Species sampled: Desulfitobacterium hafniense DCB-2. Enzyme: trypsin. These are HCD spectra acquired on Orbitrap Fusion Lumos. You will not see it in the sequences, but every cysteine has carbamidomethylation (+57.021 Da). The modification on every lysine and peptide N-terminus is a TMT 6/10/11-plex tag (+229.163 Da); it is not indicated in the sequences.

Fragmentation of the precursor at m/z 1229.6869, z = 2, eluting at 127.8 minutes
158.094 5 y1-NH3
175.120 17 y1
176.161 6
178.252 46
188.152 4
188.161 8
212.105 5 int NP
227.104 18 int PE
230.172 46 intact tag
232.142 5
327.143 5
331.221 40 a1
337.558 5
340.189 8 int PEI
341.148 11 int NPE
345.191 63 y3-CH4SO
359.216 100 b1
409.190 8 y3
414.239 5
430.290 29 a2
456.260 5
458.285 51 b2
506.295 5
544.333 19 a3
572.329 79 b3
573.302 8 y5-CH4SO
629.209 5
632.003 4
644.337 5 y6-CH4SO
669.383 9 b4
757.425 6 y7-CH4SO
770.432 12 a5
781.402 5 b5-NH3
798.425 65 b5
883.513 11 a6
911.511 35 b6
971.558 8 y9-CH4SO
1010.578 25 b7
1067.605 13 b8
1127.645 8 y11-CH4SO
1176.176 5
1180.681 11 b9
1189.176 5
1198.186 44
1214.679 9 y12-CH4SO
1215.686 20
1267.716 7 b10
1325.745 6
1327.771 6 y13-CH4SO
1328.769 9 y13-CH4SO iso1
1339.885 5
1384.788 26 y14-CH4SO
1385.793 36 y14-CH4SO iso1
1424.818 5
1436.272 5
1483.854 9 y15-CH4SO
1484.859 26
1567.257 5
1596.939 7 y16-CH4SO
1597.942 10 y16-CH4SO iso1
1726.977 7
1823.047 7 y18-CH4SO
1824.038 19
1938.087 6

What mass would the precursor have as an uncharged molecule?
2457.359 Da, obtained as 2 × (m/z − 1.00728).

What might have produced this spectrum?
1) EVNPEIVGLSGVLTLALDSM(+15.99)R (confidence 99%)

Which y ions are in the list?
y1 and y3.

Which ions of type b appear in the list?
b1, b2, b3, b4, b5, b6, b7, b8, b9 and b10.